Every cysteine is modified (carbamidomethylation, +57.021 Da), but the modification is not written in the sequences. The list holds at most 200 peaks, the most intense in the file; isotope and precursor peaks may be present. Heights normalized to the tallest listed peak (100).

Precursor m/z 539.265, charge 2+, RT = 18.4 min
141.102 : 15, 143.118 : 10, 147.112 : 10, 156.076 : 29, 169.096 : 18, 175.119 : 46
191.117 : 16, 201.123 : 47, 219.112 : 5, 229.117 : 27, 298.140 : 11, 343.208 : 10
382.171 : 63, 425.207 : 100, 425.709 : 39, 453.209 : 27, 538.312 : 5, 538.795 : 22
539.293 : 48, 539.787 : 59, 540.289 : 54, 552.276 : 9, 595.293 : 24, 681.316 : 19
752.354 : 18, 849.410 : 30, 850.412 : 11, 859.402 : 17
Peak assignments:
ion	m/z
y1	156.076
y3	382.171
y4	453.209
y5	552.276
y6	681.316
y7	752.354
y8	849.410
y8++	425.207
b2	229.117
a2	201.123
internal PA-CO	141.102
internal PA	169.096
internal EPA	298.140
y8++ isotope	425.709
y8 isotope	850.412
Putative peptide: VEPAEVAPEH - 99%
Elemental formula: C47H72N12O17; Matched intensity: 59%; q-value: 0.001; Precursor neutral mass: 1076.515 Da; Residues whose order the peaks leave open: V1-E2, P8-E9

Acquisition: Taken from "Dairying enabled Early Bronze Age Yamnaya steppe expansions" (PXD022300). Sample conditions: organism: Homo sapiens; material: dental calculus (ancient). Proteins were proteolysed with trypsin. Measurements were performed with Q Exactive HF as the instrument.